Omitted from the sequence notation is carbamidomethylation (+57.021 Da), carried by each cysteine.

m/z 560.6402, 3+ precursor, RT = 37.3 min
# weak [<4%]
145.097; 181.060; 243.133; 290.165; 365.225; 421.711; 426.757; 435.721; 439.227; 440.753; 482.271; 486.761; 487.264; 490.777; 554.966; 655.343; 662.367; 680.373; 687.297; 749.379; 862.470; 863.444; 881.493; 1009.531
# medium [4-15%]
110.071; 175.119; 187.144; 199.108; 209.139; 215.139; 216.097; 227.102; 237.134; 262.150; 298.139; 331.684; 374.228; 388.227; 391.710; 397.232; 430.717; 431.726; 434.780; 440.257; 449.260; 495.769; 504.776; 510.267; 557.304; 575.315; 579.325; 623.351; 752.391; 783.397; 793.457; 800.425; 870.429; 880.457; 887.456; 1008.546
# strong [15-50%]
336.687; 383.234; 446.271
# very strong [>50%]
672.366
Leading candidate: HVKVDTLSQPEALSR
Match confidence: high
Mods: none; Theoretical neutral mass: 1678.9002 Da; Precursor error: -0.9 ppm; Bond coverage: 11 of 14; Protein: N-terminal EF-hand calcium-binding protein 2 (NECAB2, Q7Z6G3); Location: 359-373; Protein's organism: Homo sapiens; Measured neutral mass: 1678.899 Da
Peak identities:
175.119	y(1)
262.150	y(2)
446.271	y(4)
575.315	y(5)
672.366	y(6)
336.687	y(6)++
800.425	y(7)
887.456	y(8)
237.134	b(2)
365.225	b(3)
579.325	b(5)
290.165	b(5)++
680.373	b(6)
793.457	b(7)
397.232	b(7)++
1008.546	b(9)
504.776	b(9)++
557.304	y(5)-H2O
655.343	y(6)-NH3
783.397	y(7)-NH3
391.710	y(7)-H2O++
870.429	y(8)-NH3
435.721	y(8)-NH3++
662.367	b(6)-H2O
331.684	b(6)-H2O++
388.227	b(7)-H2O++
862.470	b(8)-H2O
495.769	b(9)-H2O++
209.139	a(2)
554.966	precursor-NH3+++
187.144	int(TL-CO)
199.108	int(PE-CO)
215.139	int(TL)
216.097	int(SQ)
227.102	int(PE)
298.139	int(PEA)
110.071	imm(H)

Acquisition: Biological source: Homo sapiens. Proteolysis was carried out with trypsin. How were the ions fragmented? By HCD.